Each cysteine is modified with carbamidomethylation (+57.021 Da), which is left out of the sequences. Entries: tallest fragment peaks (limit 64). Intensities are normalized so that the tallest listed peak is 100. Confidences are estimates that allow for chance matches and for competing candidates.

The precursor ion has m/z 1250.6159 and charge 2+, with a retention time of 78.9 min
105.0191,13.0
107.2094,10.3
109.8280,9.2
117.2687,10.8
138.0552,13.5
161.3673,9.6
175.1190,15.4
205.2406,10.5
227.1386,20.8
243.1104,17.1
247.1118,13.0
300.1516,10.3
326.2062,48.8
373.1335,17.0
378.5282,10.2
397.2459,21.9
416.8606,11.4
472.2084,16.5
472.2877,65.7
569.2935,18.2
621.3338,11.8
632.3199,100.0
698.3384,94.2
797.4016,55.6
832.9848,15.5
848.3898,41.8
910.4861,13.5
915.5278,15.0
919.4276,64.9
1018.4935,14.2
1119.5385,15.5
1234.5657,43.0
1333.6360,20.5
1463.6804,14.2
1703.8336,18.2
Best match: (ac)-AIVAGDEVIQEVDTVASECPSLR (90%)
Monoisotopic mass: 2499.2163 Da; Error: +0.4 ppm; Share of listed intensity explained: 76%; Backbone bonds with an ion: 16 of 22; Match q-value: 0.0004; Precursor neutral mass: 2499.217 Da; Order not shown by the fragments: A1-I2, G5-D6, Q10-E11, S17-E18, P20-L22
Labelled peaks: 175.12 (y1); 472.29 (y4); 632.32 (y5); 848.39 (y7); 919.43 (y8); 1018.49 (y9); 1119.54 (y10); 1234.57 (y11); 1333.64 (y12); 1703.83 (y15); 227.14 (b2); 326.21 (b3); 397.25 (b4); 569.29 (b6); 698.34 (b7); 797.40 (b8); 910.49 (b9); 373.13 (int(AGDE))

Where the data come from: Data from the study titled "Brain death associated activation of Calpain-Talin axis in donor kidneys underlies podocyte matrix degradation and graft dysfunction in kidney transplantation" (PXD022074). The sample material stems from Homo sapiens. Conditions of this sample: run type: fraction series; material: kidney cortex biopsy, pooled; fraction: gel slice 12. Enzyme: trypsin. The instrument in this experiment was Q Exactive HF.